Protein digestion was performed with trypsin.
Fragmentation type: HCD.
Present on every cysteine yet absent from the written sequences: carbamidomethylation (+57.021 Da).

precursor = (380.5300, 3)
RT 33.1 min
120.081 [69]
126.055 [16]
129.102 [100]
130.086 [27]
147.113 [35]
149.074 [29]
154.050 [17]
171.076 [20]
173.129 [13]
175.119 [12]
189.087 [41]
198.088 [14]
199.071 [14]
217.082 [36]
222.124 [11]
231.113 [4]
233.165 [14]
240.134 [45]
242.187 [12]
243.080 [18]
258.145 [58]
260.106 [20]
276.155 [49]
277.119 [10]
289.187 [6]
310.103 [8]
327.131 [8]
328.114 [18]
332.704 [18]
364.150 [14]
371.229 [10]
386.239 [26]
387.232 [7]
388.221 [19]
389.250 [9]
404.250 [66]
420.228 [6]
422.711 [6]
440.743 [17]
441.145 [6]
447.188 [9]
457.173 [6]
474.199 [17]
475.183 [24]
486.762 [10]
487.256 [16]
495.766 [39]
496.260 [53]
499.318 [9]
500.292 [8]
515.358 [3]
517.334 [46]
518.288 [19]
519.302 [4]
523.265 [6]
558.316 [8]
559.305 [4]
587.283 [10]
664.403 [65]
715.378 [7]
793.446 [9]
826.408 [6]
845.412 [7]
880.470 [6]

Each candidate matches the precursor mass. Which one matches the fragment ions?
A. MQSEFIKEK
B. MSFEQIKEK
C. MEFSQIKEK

The answer is A. Matched b and y fragment ions: 10 for A, 4 for B and 4 for C.

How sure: very high
Peaks accounted for:
129.102 y1-H2O
120.081 Imm-F
404.250 y3
664.403 y5
258.145 y2-H2O
496.260 y8-NH3(2+)
276.155 y2
517.334 y4
189.087 internal-SE-CO
495.766 y8-H2O(2+)
217.082 internal-SE
147.113 y1
130.086 y1-NH3
386.239 y3-H2O
260.106 b2
388.221 y6-H2O(2+)
243.080 b2-NH3
332.704 y5(2+)
440.743 y7(2+)
199.071 internal-SE-H2O
364.150 internal-SEF
242.187 internal-IK
277.119 internal-EF
371.229 internal-IKE
793.446 y6
880.470 y7